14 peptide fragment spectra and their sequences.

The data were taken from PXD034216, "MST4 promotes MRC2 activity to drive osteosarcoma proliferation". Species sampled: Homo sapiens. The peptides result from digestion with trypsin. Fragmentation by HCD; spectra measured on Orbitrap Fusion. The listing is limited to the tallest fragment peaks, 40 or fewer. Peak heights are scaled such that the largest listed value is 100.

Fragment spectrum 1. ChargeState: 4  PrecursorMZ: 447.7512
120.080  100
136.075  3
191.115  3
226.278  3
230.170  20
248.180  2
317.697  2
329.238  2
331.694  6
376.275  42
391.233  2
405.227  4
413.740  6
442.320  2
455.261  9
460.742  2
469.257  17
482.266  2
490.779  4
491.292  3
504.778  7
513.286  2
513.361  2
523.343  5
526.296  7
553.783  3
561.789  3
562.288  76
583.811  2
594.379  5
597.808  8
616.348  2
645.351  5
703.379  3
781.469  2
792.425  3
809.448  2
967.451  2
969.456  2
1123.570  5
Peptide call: [TMT6plex]-RFEFQADAFAK[TMT6plex] (almost certain, 98%)
Theoretical neutral mass: 1786.9772 Da; Precursor error: -0.8 ppm; Intensity explained: 79%; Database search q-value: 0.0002
Peak labels:
376.28  y1
594.38  y3
331.69  b3^2+
809.45  b4
405.23  b4^2+
469.26  b5^2+
504.78  b6^2+
1123.57  b7
562.29  b7^2+
597.81  b8^2+
645.35  b3-NH3
792.43  b4-NH3
460.74  b5-NH3^2+
120.08  imm(F)
230.17  whole tag

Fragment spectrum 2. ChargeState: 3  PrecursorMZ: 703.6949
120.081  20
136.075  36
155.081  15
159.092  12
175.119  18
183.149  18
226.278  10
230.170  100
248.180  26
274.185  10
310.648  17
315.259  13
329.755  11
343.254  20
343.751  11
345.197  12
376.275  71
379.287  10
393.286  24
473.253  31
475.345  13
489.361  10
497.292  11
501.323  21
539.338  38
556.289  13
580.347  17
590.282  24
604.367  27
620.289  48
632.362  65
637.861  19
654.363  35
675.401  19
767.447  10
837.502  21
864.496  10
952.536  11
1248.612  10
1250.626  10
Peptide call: [TMT6plex]-QDM[Oxidation]PPPGGYGPIDYK[TMT6plex] (almost certain, 99%)
Theoretical neutral mass: 2108.0654 Da; Precursor error: -1.2 ppm; Intensity explained: 43%; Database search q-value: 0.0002
Peak labels:
376.28  y1
539.34  y2
654.36  y3
767.45  y4
864.50  y5
473.25  b2
620.29  b3
556.29  b3-CH4SO
136.08  imm(Y)
230.17  whole tag

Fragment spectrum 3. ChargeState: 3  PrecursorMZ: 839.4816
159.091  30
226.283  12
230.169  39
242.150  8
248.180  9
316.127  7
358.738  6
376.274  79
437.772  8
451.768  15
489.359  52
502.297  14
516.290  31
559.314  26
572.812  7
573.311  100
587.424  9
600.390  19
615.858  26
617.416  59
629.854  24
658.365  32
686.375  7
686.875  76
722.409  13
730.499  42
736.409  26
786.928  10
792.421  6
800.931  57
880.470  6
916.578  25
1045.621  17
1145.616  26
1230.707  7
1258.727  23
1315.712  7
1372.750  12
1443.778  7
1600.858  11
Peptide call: [TMT6plex]-K[TMT6plex]EGEENIGGVEWLQIK[TMT6plex] (almost certain, 99%)
Theoretical neutral mass: 2515.4255 Da; Precursor error: -1.0 ppm; Intensity explained: 82%; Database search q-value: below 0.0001
Peak labels:
376.27  y1
489.36  y2
617.42  y3
730.50  y4
916.58  y5
1045.62  y6
587.42  b1
358.74  b2^2+
451.77  b4^2+
516.29  b5^2+
1145.62  b6
573.31  b6^2+
629.85  b7^2+
1315.71  b8
658.37  b8^2+
1372.75  b9
686.88  b9^2+
736.41  b10^2+
1600.86  b11
800.93  b11^2+
600.39  y3-NH3
792.42  b11-NH3^2+
242.15  int(LQ)
316.13  int(EW)
159.09  imm(W)
230.17  whole tag

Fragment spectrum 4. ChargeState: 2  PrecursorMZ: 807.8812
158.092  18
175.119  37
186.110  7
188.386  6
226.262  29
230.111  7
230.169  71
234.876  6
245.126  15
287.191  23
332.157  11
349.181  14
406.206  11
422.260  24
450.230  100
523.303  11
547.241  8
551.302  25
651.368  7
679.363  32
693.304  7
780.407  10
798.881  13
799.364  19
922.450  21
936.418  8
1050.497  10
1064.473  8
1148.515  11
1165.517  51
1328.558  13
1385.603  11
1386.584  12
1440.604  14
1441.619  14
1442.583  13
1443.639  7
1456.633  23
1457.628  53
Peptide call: [TMT6plex]-GYTQENQDTSSR (almost certain, 99%)
Theoretical neutral mass: 1613.7484 Da; Precursor error: -0.4 ppm; Intensity explained: 72%; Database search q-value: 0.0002
Peak labels:
175.12  y1
349.18  y3
450.23  y4
693.30  y6
936.42  y8
1064.47  y9
1328.56  y11
287.19  b1
551.30  b3
679.36  b4
922.45  b6
1050.50  b7
1165.52  b8
158.09  y1-NH3
245.13  y2-NH3
332.16  y3-NH3
547.24  y5-H2O
1148.52  b8-NH3
422.26  a2
523.30  a3
651.37  a4
798.88  precursor-H2O^2+
799.36  precursor-NH3^2+
230.11  int(TQ)
230.17  whole tag

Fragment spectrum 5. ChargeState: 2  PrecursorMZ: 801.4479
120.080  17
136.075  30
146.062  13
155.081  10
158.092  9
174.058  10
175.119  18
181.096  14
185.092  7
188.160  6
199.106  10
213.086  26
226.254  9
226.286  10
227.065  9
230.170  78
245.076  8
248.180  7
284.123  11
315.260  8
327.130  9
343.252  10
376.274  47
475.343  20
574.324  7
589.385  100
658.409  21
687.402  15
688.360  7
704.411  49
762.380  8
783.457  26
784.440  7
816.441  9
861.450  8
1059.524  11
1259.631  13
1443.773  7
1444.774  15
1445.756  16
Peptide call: [TMT6plex]-IC[Carbamidomethyl]ALENELAALR (highly likely, 90%)
Theoretical neutral mass: 1600.8810 Da; Precursor error: +0.2 ppm; Intensity explained: 25%; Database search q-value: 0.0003
Peak labels:
175.12  y1
1259.63  y11
343.25  b1
574.32  b3
687.40  b4
816.44  b5
1059.52  b7
158.09  y1-NH3
315.26  a1
230.17  whole tag

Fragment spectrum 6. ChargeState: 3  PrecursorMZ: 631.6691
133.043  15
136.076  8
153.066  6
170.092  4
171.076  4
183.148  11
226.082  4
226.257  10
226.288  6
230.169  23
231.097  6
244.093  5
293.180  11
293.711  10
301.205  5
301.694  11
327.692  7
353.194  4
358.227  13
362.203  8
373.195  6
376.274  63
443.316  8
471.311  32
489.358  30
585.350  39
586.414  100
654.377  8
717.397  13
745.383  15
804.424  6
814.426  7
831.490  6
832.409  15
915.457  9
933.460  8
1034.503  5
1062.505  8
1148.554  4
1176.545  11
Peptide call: [TMT6plex]-AGLNC[Carbamidomethyl]STENMPIK[TMT6plex] (almost certain, 99%)
Theoretical neutral mass: 1891.9901 Da; Precursor error: -2.5 ppm; Intensity explained: 78%; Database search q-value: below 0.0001
Peak labels:
376.27  y1
489.36  y2
586.41  y3
293.71  y3^2+
831.49  y5
301.21  b1
358.23  b2
471.31  b3
585.35  b4
745.38  b5
832.41  b6
933.46  b7
1062.51  b8
1176.55  b9
915.46  b7-H2O
443.32  a3
804.42  a6
1034.50  a8
1148.55  a9
226.08  int(EN-H2O)
231.10  int(TE)
244.09  int(EN)
133.04  imm(C(cam))
230.17  whole tag

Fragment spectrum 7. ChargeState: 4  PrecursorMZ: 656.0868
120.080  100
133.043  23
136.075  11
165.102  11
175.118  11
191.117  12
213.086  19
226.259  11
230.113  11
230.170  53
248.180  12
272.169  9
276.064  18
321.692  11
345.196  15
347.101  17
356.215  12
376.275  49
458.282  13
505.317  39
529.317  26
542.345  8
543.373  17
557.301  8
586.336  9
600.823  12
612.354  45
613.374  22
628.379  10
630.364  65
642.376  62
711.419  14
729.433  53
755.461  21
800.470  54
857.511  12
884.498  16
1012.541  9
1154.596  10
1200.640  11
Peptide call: [TMT6plex]-DLATVAFC[Carbamidomethyl]DAQSTQEIHEK[TMT6plex] (almost certain, 99%)
Theoretical neutral mass: 2620.3209 Da; Precursor error: -1.1 ppm; Intensity explained: 78%; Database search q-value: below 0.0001
Peak labels:
376.28  y1
505.32  y2
642.38  y3
321.69  y3^2+
755.46  y4
884.50  y5
557.30  y7^2+
1200.64  y8
600.82  y8^2+
345.20  b1
458.28  b2
529.32  b3
630.36  b4
729.43  b5
800.47  b6
612.35  b4-H2O
711.42  b5-H2O
230.11  int(TQ)
276.06  int(C[Carbamidomethyl]D)
347.10  int(C[Carbamidomethyl]DA)
120.08  imm(F)
133.04  imm(C(cam))
230.17  whole tag

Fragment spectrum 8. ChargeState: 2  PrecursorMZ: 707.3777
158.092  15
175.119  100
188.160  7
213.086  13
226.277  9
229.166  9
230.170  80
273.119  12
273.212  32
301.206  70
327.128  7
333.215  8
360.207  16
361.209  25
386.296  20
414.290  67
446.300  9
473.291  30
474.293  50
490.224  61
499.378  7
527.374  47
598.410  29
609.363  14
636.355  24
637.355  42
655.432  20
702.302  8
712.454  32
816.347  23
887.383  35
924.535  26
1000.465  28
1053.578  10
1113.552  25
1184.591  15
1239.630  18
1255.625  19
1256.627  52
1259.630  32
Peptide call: [TMT6plex]-ALLAGGPDEADR (almost certain, 99%)
Theoretical neutral mass: 1412.7462 Da; Precursor error: -3.8 ppm; Intensity explained: 69%; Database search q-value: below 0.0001
Peak labels:
175.12  y1
490.22  y4
702.30  y6
816.35  y8
887.38  y9
1000.47  y10
1113.55  y11
301.21  b1
414.29  b2
527.37  b3
598.41  b4
655.43  b5
712.45  b6
924.54  b8
1053.58  b9
1239.63  b11
158.09  y1-NH3
273.12  y2-NH3
273.21  a1
386.30  a2
499.38  a3
213.09  int(PD)
327.13  int(GGPD)
230.17  whole tag

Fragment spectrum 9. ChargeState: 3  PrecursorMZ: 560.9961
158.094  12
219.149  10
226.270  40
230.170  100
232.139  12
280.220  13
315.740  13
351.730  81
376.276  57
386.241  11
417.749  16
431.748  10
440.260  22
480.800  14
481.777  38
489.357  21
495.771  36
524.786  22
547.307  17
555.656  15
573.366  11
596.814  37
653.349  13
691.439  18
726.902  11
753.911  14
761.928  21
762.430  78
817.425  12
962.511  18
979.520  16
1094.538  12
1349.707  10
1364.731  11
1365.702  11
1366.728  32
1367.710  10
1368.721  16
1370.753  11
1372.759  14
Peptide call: [TMT6plex]-K[TMT6plex]DC[Carbamidomethyl]QMALK[TMT6plex] (almost certain, 99%)
Theoretical neutral mass: 1679.9671 Da; Precursor error: -0.4 ppm; Intensity explained: 45%; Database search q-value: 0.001
Peak labels:
376.28  y1
489.36  y2
691.44  y4
979.52  y6
1094.54  y7
351.73  b2^2+
431.75  b3^2+
495.77  b4^2+
596.81  b6^2+
653.35  b7^2+
962.51  y6-NH3
230.17  whole tag

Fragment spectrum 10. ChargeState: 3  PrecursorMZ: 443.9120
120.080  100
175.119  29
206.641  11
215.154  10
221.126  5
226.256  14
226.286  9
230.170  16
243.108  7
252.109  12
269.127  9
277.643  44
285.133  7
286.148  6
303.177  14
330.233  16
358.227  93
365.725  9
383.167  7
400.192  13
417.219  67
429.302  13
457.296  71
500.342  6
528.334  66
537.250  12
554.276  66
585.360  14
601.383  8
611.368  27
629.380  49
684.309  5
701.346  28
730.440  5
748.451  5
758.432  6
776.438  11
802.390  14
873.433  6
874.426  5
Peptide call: [TMT6plex]-QVATFHNQR (almost certain, 99%)
Theoretical neutral mass: 1328.7152 Da; Precursor error: -0.8 ppm; Intensity explained: 88%; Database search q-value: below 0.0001
Peak labels:
175.12  y1
303.18  y2
417.22  y3
554.28  y4
277.64  y4^2+
701.35  y5
802.39  y6
873.43  y7
358.23  b1
457.30  b2
528.33  b3
629.38  b4
286.15  y2-NH3
400.19  y3-NH3
537.25  y4-NH3
269.13  y4-NH3^2+
611.37  b4-H2O
758.43  b5-H2O
330.23  a1
429.30  a2
500.34  a3
601.38  a4
243.11  int(NQ)
252.11  int(HN)
285.13  int(FH)
120.08  imm(F)
230.17  whole tag

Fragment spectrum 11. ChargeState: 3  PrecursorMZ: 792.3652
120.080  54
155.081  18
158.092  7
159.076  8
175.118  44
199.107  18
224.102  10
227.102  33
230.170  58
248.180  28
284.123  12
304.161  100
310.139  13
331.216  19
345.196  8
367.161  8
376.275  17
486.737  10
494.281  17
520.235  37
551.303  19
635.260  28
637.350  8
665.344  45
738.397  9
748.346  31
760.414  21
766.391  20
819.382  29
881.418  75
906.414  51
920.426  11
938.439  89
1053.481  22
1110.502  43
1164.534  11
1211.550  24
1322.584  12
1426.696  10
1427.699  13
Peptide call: [TMT6plex]-TYGNTDGPETGFSAIDTDER (almost certain, 99%)
Theoretical neutral mass: 2374.0764 Da; Precursor error: -1.1 ppm; Intensity explained: 86%; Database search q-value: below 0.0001
Peak labels:
175.12  y1
304.16  y2
520.24  y4
635.26  y5
748.35  y6
819.38  y7
906.41  y8
1053.48  y9
1110.50  y10
1211.55  y11
331.22  b1
494.28  b2
551.30  b3
665.34  b4
766.39  b5
881.42  b6
938.44  b7
1164.53  b9
158.09  y1-NH3
920.43  b7-H2O
637.35  a4
738.40  a5
155.08  int(GP)
159.08  int(TG)
199.11  int(PE-CO)
227.10  int(PE)
284.12  int(GPE)
120.08  imm(F)
230.17  whole tag

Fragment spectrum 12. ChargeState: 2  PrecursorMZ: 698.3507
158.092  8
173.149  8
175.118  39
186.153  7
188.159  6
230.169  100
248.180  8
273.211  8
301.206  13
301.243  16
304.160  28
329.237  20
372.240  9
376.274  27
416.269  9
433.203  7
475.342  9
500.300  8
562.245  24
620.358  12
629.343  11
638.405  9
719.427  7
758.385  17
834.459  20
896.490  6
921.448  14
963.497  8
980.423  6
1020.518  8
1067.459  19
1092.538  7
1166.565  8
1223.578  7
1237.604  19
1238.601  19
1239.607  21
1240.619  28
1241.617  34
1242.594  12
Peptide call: [TMT6plex]-VSFGVDEEER (almost certain, 99%)
Theoretical neutral mass: 1394.6881 Da; Precursor error: -0.9 ppm; Intensity explained: 51%; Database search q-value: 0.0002
Peak labels:
175.12  y1
304.16  y2
433.20  y3
562.25  y4
980.42  y8
1067.46  y9
329.24  b1
416.27  b2
620.36  b4
719.43  b5
834.46  b6
963.50  b7
1092.54  b8
158.09  y1-NH3
301.24  a1
230.17  whole tag

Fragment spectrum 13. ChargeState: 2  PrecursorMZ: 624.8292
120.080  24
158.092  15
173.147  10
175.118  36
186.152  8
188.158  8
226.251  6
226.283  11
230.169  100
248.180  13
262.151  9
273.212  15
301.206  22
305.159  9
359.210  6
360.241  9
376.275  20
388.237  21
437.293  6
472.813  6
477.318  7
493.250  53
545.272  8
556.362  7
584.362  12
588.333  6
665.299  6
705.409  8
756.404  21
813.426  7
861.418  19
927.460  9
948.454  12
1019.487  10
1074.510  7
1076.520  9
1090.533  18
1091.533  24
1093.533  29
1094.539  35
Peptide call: [TMT6plex]-ASPVGDGNFR (almost certain, 99%)
Theoretical neutral mass: 1247.6461 Da; Precursor error: -1.8 ppm; Intensity explained: 60%; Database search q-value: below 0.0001
Peak labels:
175.12  y1
493.25  y4
665.30  y6
861.42  y8
948.45  y9
301.21  b1
388.24  b2
584.36  b4
756.40  b6
813.43  b7
927.46  b8
158.09  y1-NH3
305.16  y2-NH3
273.21  a1
360.24  a2
556.36  a4
120.08  imm(F)
230.17  whole tag

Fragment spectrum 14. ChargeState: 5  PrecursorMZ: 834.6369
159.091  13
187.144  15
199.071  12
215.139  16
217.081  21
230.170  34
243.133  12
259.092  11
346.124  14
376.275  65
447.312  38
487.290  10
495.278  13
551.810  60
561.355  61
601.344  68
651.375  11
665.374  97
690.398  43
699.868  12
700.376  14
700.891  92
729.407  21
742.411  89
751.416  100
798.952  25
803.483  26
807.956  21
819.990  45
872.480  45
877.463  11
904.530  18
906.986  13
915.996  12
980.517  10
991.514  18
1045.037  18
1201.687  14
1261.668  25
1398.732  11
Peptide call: [TMT6plex]-K[TMT6plex]EEQEVQATLESEEVDLNAGLHGNWTLENAK[TMT6plex] (almost certain, 99%)
Theoretical neutral mass: 4168.1533 Da; Precursor error: -1.2 ppm; Intensity explained: 93%; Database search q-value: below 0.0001
Peak labels:
376.28  y1
447.31  y2
561.36  y3
690.40  y4
803.48  y5
904.53  y6
1261.67  y9
1398.73  y10
699.87  y10^2+
877.46  y14^2+
991.51  y16^2+
487.29  b4^2+
551.81  b5^2+
1201.69  b6
601.34  b6^2+
665.37  b7^2+
700.89  b8^2+
751.42  b9^2+
807.96  b10^2+
872.48  b11^2+
916.00  b12^2+
980.52  b13^2+
1045.04  b14^2+
742.41  b9-H2O^2+
798.95  b10-H2O^2+
906.99  b12-H2O^2+
187.14  int(TL-CO)
199.07  int(ES-H2O)
215.14  int(TL)
217.08  int(ES)
243.13  int(LE)
259.09  int(EE)
346.12  int(ESE)
159.09  imm(W)
230.17  whole tag
700.38  y10^2+ iso1